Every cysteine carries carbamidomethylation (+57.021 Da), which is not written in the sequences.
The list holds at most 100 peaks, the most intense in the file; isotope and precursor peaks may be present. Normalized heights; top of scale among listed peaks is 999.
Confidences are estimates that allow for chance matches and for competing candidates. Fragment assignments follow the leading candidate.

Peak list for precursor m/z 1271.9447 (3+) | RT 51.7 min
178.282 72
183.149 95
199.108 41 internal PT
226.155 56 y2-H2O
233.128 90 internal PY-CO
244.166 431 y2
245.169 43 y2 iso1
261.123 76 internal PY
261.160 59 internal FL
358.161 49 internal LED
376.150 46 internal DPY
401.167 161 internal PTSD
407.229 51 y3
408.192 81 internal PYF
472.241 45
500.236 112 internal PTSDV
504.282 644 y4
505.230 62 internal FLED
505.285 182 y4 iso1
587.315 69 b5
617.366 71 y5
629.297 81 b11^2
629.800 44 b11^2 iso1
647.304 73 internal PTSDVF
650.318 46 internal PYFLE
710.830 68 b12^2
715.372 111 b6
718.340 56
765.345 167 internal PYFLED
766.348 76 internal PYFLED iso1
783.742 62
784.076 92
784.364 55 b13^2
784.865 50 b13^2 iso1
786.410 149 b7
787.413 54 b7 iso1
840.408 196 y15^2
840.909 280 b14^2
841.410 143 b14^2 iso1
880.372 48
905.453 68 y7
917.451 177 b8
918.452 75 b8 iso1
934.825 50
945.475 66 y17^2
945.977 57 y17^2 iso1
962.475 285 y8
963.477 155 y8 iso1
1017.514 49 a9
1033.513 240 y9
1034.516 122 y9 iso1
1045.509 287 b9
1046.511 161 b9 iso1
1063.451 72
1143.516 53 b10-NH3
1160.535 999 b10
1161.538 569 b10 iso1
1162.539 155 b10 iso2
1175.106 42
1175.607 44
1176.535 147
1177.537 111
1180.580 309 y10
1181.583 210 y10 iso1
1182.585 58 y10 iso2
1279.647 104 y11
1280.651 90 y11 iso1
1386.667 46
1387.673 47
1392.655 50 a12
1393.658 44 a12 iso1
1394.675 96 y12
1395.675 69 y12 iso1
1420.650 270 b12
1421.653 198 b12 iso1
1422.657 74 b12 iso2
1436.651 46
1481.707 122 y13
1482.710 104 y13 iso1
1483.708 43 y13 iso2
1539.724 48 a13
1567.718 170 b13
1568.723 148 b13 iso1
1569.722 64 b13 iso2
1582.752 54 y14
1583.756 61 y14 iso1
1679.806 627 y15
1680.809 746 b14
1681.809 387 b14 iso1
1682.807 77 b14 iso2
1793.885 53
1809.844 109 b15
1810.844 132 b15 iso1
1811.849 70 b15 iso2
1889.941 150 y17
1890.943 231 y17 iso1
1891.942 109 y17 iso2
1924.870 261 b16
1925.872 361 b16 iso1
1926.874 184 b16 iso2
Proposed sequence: RITSEQAMQDPYFLEDPLPTSDVFAGCQIPYPK
Probability: 99%
PTMs: only the fixed ones
Chemical formula: C171H257N41O54S2
Monoisotopic mass: 3812.8066 Da
Mass error: +1.5 ppm
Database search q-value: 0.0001
Observed mass: 3812.812 Da
Residues the ladder does not order: R1-E5, P17-L18, C27-Q28, P32-K33

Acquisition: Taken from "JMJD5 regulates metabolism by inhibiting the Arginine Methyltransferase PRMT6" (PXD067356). Species in the dataset: Homo sapiens and Mus musculus. The sample: genotype: JMJD5 wild type. Digestion was done with trypsin. The instrument was Orbitrap Fusion Lumos, and the fragmentation method was HCD.